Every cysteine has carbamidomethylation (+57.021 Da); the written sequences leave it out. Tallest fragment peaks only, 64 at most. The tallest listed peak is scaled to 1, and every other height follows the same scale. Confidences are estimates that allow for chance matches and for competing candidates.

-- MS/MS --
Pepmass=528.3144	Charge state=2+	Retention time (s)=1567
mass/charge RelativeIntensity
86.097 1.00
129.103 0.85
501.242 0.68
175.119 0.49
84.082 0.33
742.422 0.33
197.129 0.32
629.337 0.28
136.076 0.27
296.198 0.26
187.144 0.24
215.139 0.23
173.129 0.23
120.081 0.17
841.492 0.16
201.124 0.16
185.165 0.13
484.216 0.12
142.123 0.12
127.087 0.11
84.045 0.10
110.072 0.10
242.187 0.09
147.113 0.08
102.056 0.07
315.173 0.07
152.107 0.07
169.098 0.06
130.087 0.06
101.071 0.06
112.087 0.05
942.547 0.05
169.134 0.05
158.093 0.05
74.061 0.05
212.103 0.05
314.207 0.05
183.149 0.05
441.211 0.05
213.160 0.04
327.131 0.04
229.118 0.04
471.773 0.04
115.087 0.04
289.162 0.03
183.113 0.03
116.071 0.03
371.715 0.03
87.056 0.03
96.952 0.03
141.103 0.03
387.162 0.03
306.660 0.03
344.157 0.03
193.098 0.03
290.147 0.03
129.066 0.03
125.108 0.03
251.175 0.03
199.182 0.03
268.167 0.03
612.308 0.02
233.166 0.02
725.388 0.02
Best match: LTVLKPNDR (confidence 99%)
Mods: none | Molecular formula: C46H82N14O14 | Theoretical neutral mass: 1054.6135 Da | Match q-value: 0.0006 | Neutral mass: 1054.614 Da | Peptide ends: one end was not made by the enzyme | Residues the ladder does not order: P6-N7
Annotation: imm(T) at 74.061; imm(K-NH3) at 84.082; imm(L/I) at 86.097; imm(N) at 87.056; imm(R-NH3) at 112.087; y1-NH3 at 158.093; internal TV-CO at 173.129; y1 at 175.119; internal TV-H2O at 183.113; internal VL-CO at 185.165; a2 at 187.144; b2-H2O at 197.129; internal TV at 201.124; internal PN at 212.103; internal VL at 213.160; b2 at 215.139; internal LK at 242.187; y2 at 290.147; b3-H2O at 296.198; y5-NH3++ at 306.660; b3 at 314.207; y5++ at 315.173; internal PND at 327.131; y6++ at 371.715; y3-NH3 at 387.162; y8++ at 471.773; y4-NH3 at 484.216; y4 at 501.242; y5-NH3 at 612.308; y5 at 629.337; y6-NH3 at 725.388; y6 at 742.422; y7 at 841.492; y8 at 942.547

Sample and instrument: Cleavage enzyme: trypsin. Fragmentation technique: HCD.